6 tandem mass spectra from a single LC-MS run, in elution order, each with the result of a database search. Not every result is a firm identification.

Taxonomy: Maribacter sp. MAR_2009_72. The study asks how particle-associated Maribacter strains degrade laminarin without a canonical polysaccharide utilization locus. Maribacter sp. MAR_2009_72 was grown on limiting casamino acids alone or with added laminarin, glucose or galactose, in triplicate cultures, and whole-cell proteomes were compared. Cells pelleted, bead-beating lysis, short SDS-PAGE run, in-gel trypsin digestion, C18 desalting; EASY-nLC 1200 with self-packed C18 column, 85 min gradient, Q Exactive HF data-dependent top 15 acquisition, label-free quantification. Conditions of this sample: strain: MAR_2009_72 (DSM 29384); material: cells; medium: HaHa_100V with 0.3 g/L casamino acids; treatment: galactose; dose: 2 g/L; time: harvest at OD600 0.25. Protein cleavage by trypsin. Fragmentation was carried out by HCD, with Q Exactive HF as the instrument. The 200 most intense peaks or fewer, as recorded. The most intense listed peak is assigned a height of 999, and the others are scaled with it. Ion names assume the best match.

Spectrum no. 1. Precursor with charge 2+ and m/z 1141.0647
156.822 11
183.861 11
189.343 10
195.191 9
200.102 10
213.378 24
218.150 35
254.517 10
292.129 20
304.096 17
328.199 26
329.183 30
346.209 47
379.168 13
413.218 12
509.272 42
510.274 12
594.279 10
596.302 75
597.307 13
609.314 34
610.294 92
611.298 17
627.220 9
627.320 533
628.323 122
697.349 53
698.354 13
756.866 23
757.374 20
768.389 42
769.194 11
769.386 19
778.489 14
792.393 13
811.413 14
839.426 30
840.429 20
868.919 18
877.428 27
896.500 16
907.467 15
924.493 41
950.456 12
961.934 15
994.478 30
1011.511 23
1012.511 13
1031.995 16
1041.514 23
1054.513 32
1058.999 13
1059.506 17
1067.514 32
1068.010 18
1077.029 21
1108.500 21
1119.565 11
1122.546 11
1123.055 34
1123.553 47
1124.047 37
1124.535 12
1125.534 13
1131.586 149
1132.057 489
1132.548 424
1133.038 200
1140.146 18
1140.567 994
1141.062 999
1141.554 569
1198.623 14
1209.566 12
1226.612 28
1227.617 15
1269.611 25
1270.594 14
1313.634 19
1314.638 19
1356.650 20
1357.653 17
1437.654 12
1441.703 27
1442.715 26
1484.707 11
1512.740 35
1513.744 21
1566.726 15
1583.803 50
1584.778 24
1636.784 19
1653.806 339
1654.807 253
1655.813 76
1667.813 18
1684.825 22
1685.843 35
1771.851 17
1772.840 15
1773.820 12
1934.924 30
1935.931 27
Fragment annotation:
* 218.150 = y2+
* 346.209 = y3+
* 509.272 = y4+
* 596.302 = y5+
* 697.349 = y6+
* 768.389 = y7+
* 839.426 = y8+
* 1054.513 = y10+
* 1269.611 = y13+
* 1356.650 = y14+
* 1653.806 = y17+
* 200.102 = b2+
* 413.218 = b4+
* 627.320 = b6+
* 811.413 = b8+
* 924.493 = b9+
* 1011.511 = b10+
* 1226.612 = b13+
* 1313.634 = b14+
* 1441.703 = b15+
* 1512.740 = b16+
* 756.866 = b16++
* 1583.803 = b17+
* 792.393 = b17++
* 1684.825 = b18+
* 1771.851 = b19+
* 1934.924 = b20+
* 1031.995 = b21++
* 1067.514 = b22++
* 328.199 = y3-H2O+
* 329.183 = y3-NH3+
* 950.456 = y9-NH3+
* 1636.784 = y17-NH3+
* 609.314 = b6-H2O+
* 610.294 = b6-NH3+
* 907.467 = b9-NH3+
* 1209.566 = b13-NH3+
* 1566.726 = b17-NH3+
* 1667.813 = b18-NH3+
* 877.428 = b19-H2O++
* 1058.999 = b22-NH3++
* 896.500 = a9+
* 1198.623 = a13+
* 1132.057 = p-NH3++
* 1140.567 = p++
* 292.129 = int(YQ)
* 510.274 = y4+ 13C
* 597.307 = y5+ 13C
* 611.298 = b6-NH3+ 13C
* 628.323 = b6+ 13C
* 698.354 = y6+ 13C
* 757.374 = b16++ 13C
* 769.386 = y7+ 13C
* 840.429 = y8+ 13C
* 1012.511 = b10+ 13C
* 1059.506 = b22-NH3++ 13C
* 1068.010 = b22++ 13C
* 1141.062 = p++ 13C
* 1141.554 = p++ 13C2
* 1227.617 = b13+ 13C
* 1314.638 = b14+ 13C
* 1357.653 = y14+ 13C
* 1442.715 = b15+ 13C
* 1513.744 = b16+ 13C
* 1654.807 = y17+ 13C
* 1655.813 = y17+ 13C2
* 1772.840 = b19+ 13C
* 1935.931 = b20+ 13C
Proposed sequence: QAGRVDPSLSGSASQAATSYQAK as its M+1 isotope
Est. probability: 99%
Next best: none
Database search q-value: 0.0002

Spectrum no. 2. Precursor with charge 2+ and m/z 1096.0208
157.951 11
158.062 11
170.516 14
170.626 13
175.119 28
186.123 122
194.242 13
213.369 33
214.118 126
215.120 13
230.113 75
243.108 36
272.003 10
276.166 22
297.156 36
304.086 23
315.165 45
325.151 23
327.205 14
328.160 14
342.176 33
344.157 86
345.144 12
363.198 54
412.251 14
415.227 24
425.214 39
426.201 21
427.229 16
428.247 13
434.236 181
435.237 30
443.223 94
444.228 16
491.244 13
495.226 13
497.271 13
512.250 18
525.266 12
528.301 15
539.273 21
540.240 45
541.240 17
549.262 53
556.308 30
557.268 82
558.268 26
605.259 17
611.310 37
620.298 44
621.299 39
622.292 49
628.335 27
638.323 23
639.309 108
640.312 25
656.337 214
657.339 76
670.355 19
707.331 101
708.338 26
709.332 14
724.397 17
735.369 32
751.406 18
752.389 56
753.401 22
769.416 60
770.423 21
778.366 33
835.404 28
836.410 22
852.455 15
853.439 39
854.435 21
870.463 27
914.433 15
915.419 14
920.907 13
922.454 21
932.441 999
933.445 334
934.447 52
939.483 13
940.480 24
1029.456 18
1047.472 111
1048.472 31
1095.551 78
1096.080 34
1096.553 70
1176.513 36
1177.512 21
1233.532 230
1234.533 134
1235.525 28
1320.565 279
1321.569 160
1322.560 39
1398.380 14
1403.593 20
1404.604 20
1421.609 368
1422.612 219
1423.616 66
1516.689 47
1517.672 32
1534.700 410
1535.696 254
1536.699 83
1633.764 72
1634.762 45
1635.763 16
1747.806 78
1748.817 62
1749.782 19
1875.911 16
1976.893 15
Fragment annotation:
* 175.119 = y1+
* 276.166 = y2+
* 363.198 = y3+
* 434.236 = y4+
* 549.262 = y5+
* 620.298 = y6+
* 707.331 = y7+
* 778.366 = y8+
* 932.441 = y10+
* 1047.472 = y11+
* 1176.513 = y12+
* 1233.532 = y13+
* 1320.565 = y14+
* 1421.609 = y15+
* 1534.700 = y16+
* 1633.764 = y17+
* 1747.806 = y18+
* 1976.893 = y20+
* 214.118 = b2+
* 315.165 = b3+
* 443.223 = b4+
* 557.268 = b5+
* 656.337 = b6+
* 769.416 = b7+
* 870.463 = b8+
* 914.433 = y10-H2O+
* 915.419 = y10-NH3+
* 1029.456 = y11-H2O+
* 1403.593 = y15-H2O+
* 1516.689 = y16-H2O+
* 1517.672 = y16-NH3+
* 297.156 = b3-H2O+
* 425.214 = b4-H2O+
* 426.201 = b4-NH3+
* 540.240 = b5-NH3+
* 638.323 = b6-H2O+
* 639.309 = b6-NH3+
* 751.406 = b7-H2O+
* 752.389 = b7-NH3+
* 852.455 = b8-H2O+
* 853.439 = b8-NH3+
* 939.483 = b9-H2O+
* 940.480 = b9-NH3+
* 186.123 = a2+
* 415.227 = a4+
* 230.113 = int(TQ)
* 243.108 = int(QN)
* 327.205 = int(NVL)
* 342.176 = int(QNV)
* 344.157 = int(TQN)
* 428.247 = int(NVLT)
* 215.120 = b2+ 13C
* 435.237 = y4+ 13C
* 444.228 = b4+ 13C
* 541.240 = b5-NH3+ 13C
* 558.268 = b5+ 13C
* 621.299 = y6+ 13C
* 640.312 = b6-NH3+ 13C
* 657.339 = b6+ 13C
* 708.338 = y7+ 13C
* 770.423 = b7+ 13C
* 854.435 = b8-NH3+ 13C
* 933.445 = y10+ 13C
* 934.447 = y10+ 13C2
* 1048.472 = y11+ 13C
* 1177.512 = y12+ 13C
* 1234.533 = y13+ 13C
* 1321.569 = y14+ 13C
* 1404.604 = y15-H2O+ 13C
* 1422.612 = y15+ 13C
* 1423.616 = y15+ 13C2
* 1535.696 = y16+ 13C
* 1536.699 = y16+ 13C2
* 1634.762 = y17+ 13C
* 1635.763 = y17+ 13C2
* 1748.817 = y18+ 13C
Proposed sequence: NVTQNVLTSGEN(+0.98)PGASADASTR as its M+1 isotope
Est. probability: 90%
Next best: none

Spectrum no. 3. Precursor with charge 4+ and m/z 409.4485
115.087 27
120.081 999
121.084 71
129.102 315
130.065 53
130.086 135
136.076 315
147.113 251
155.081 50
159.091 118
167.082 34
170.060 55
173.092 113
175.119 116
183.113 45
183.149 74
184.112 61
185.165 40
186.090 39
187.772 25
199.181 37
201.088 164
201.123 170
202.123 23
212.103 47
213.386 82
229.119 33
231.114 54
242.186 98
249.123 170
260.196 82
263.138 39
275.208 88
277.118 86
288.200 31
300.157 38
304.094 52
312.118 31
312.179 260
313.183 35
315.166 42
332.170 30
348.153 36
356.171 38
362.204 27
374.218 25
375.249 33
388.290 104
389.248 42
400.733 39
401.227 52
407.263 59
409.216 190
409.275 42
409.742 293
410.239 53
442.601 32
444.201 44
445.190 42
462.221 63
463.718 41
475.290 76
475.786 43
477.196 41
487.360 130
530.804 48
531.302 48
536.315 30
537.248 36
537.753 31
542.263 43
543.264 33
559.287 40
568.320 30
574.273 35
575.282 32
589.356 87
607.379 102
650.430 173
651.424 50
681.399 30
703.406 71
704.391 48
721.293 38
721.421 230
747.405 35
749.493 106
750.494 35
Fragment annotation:
* 175.119 = y1+
* 312.179 = y2+
* 574.273 = y4+
* 356.171 = y5++
* 463.718 = y7++
* 537.248 = y8++
* 462.221 = b3+
* 444.201 = b3-H2O+
* 445.190 = b3-NH3+
* 120.081 = imm. F
* 159.091 = imm. W
* 121.084 = imm. F 13C
* 313.183 = y2+ 13C
* 537.753 = y8++ 13C
Proposed sequence: QFWVFNTHFDHR as its M+1 isotope
Est. probability: 80%
Next best: none of these [20%]

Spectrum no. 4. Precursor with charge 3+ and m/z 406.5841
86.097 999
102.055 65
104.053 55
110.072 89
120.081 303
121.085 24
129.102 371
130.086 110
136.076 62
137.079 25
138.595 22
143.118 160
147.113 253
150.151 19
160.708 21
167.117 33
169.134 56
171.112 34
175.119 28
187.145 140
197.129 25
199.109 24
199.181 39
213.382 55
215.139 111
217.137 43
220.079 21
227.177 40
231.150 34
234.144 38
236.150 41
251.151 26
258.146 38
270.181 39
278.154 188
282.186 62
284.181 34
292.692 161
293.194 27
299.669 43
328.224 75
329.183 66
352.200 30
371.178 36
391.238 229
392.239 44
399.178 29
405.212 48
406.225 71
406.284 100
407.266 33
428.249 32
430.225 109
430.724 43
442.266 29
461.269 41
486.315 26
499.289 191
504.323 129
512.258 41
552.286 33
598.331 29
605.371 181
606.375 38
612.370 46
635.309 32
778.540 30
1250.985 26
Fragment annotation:
* 147.113 = y1+
* 278.154 = y2+
* 391.238 = y3+
* 504.323 = y4+
* 605.371 = y5+
* 171.112 = b2+
* 428.249 = b4+
* 499.289 = b5+
* 612.370 = b6+
* 129.102 = y1-H2O+
* 130.086 = y1-NH3+
* 282.186 = b3-NH3+
* 143.118 = a2+
* 187.145 = int(IT-CO)
* 197.129 = int(IT-H2O)
* 199.181 = int(LL-CO)
* 215.139 = int(IT)
* 227.177 = int(LL)
* 258.146 = int(KE)
* 328.224 = int(ITL)
* 329.183 = int(KEA)
* 442.266 = int(IKEA)
* 86.097 = imm. L/I
* 102.055 = imm. E
* 104.053 = imm. M
* 392.239 = y3+ 13C
* 606.375 = y5+ 13C
Proposed sequence: GIKEAITLLMK as its M+1 isotope
Est. probability: 99%
Next best: none
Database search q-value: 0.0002

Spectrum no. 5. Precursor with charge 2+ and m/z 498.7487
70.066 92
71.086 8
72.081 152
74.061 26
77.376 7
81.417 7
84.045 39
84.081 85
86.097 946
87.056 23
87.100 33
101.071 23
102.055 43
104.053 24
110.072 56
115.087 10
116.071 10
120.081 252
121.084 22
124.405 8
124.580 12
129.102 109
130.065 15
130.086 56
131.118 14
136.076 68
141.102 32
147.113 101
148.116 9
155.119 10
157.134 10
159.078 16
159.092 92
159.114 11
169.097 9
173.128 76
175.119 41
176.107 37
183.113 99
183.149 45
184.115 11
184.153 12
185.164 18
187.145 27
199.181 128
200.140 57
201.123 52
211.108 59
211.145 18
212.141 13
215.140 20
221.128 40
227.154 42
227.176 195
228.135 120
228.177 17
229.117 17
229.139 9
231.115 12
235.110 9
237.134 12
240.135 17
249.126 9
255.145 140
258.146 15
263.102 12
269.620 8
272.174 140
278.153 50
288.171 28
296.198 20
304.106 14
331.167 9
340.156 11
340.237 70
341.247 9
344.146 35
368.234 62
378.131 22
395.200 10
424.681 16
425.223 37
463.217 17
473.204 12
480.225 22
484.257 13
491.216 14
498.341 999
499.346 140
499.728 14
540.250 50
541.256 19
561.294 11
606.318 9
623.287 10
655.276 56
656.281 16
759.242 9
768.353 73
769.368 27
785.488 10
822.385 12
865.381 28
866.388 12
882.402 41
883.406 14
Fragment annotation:
* 147.113 = y1+
* 278.153 = y2+
* 425.223 = y3+
* 540.250 = y4+
* 655.276 = y5+
* 768.353 = y6+
* 882.402 = y7+
* 228.135 = b2+
* 129.102 = y1-H2O+
* 130.086 = y1-NH3+
* 865.381 = y7-NH3+
* 211.108 = b2-NH3+
* 200.140 = a2+
* 201.123 = int(LD-CO)
* 229.117 = int(LD)
* 263.102 = int(DF)
* 344.146 = int(LDD)
* 378.131 = int(DDF)
* 491.216 = int(LDDF)
* 84.081 = imm. K-NH3
* 86.097 = imm. L/I
* 87.056 = imm. N
* 104.053 = imm. M
* 120.081 = imm. F
* 87.100 = imm. L/I 13C
* 121.084 = imm. F 13C
* 148.116 = y1+ 13C
* 229.139 = b2+ 13C
* 541.256 = y4+ 13C
* 656.281 = y5+ 13C
* 866.388 = y7-NH3+ 13C
* 883.406 = y7+ 13C
Proposed sequence: LNLDDFMK as its M+1 isotope
Est. probability: 99%
Next best: none
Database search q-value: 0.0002

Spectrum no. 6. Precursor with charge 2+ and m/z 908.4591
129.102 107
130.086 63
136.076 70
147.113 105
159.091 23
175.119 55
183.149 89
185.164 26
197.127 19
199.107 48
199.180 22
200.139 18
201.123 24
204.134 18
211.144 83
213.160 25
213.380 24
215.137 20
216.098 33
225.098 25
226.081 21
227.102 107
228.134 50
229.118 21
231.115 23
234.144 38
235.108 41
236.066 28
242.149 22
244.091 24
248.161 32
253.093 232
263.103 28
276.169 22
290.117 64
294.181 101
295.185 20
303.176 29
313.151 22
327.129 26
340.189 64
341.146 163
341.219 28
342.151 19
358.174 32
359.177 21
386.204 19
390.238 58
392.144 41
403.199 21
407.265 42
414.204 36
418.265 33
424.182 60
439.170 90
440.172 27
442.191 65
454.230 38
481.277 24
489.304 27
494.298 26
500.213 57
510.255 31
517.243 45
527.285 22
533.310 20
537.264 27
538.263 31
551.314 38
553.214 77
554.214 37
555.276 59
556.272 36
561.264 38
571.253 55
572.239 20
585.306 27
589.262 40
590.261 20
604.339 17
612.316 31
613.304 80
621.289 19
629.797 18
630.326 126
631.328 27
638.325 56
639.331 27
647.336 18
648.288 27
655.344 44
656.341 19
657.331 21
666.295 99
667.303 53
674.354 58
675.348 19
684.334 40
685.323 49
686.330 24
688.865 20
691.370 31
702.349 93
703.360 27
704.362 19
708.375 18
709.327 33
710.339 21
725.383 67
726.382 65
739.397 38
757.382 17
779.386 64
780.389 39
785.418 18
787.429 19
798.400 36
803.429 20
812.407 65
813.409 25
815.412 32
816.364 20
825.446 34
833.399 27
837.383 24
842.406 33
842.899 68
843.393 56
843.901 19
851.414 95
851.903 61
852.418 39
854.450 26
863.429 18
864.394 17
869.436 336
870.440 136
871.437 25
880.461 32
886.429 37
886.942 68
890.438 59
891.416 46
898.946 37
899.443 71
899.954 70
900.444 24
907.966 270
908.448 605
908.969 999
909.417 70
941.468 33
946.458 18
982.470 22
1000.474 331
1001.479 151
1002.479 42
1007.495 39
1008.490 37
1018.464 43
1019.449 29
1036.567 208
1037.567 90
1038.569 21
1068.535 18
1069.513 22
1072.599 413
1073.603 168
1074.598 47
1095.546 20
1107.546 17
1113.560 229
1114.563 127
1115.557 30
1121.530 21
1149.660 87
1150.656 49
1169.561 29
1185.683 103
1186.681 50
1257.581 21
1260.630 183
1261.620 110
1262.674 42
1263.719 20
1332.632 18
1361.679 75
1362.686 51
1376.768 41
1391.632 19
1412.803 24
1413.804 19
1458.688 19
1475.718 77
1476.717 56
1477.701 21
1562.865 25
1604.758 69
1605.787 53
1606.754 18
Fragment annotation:
* 147.113 = y1+
* 294.181 = y2+
* 407.265 = y3+
* 494.298 = y4+
* 551.314 = y5+
* 725.383 = y7+
* 812.407 = y8+
* 869.436 = y9+
* 1000.474 = y10+
* 1113.560 = y11+
* 1260.630 = y12+
* 1361.679 = y13+
* 1475.718 = y14+
* 1604.758 = y15+
* 851.414 = y16++
* 211.144 = b2+
* 340.189 = b3+
* 454.230 = b4+
* 555.276 = b5+
* 702.349 = b6+
* 129.102 = y1-H2O+
* 130.086 = y1-NH3+
* 276.169 = y2-H2O+
* 390.238 = y3-NH3+
* 533.310 = y5-H2O+
* 982.470 = y10-H2O+
* 1095.546 = y11-H2O+
* 1458.688 = y14-NH3+
* 842.406 = y16-H2O++
* 842.899 = y16-NH3++
* 537.264 = b5-H2O+
* 684.334 = b6-H2O+
* 685.323 = b6-NH3+
* 798.400 = b7-NH3+
* 183.149 = a2+
* 527.285 = a5+
* 674.354 = a6+
* 898.946 = p-H2O++
* 899.443 = p-NH3++
* 341.146 = int(PEN)
* 442.191 = int(PENT)
* 589.262 = int(PENTF)
* 295.185 = y2+ 13C
* 342.151 = int(PEN) 13C
* 538.263 = b5-H2O+ 13C
* 590.261 = int(PENTF) 13C
* 686.330 = b6-NH3+ 13C
* 726.382 = y7+ 13C
* 813.409 = y8+ 13C
* 870.440 = y9+ 13C
* 871.437 = y9+ 13C2
* 1001.479 = y10+ 13C
* 1002.479 = y10+ 13C2
* 1114.563 = y11+ 13C
* 1115.557 = y11+ 13C2
* 1362.686 = y13+ 13C
* 1476.717 = y14+ 13C
Proposed sequence: LPENTFLMGSSSGSLFK as its M+1 isotope
Est. probability: 99%
Next best: none
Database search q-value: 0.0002